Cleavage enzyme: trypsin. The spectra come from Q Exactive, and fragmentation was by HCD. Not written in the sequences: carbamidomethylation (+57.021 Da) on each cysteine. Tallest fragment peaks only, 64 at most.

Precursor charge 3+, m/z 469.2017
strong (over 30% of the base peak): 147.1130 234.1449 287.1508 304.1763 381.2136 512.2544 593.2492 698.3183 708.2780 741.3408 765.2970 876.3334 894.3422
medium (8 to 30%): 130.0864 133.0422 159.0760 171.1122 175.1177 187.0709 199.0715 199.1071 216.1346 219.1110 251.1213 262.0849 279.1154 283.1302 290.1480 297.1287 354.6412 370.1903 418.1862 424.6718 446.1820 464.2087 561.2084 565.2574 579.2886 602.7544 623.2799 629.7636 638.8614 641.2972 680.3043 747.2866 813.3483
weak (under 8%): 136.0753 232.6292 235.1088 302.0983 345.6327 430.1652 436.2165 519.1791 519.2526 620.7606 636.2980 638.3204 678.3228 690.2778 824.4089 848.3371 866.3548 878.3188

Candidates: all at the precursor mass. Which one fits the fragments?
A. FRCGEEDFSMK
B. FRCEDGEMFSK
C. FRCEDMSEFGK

B, sequence FRCEDGEMFSK.

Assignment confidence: 99%
Ion assignments: y2 at 234.1449, y3 at 381.2136, y4 at 512.2544, b2-NH3 at 287.1508, b6 at 765.2970, y1 at 147.1130, b7 at 894.3422, y6 at 698.3183, b5 at 708.2780, b4 at 593.2492, b7-H2O at 876.3334, b2 at 304.1763, y1-NH3 at 130.0864, y2-H2O at 216.1346, internal-MF-CO at 251.1213, a4 at 565.2574, b3 at 464.2087, y7 at 813.3483, internal-GE at 187.0709, imm. C(cam) at 133.0422, y10²⁺ at 629.7636, internal-GE-CO at 159.0760, internal-RCED at 561.2084, y5 at 641.2972, internal-RCE at 446.1820, b6-H2O at 747.2866, b4²⁺ at 297.1287, y6-H2O at 680.3043, b5²⁺ at 354.6412, y5-H2O at 623.2799, internal-MF at 279.1154, y10-H2O²⁺ at 620.7606, internal-EDG at 302.0983, internal-FS at 235.1088, a3 at 436.2165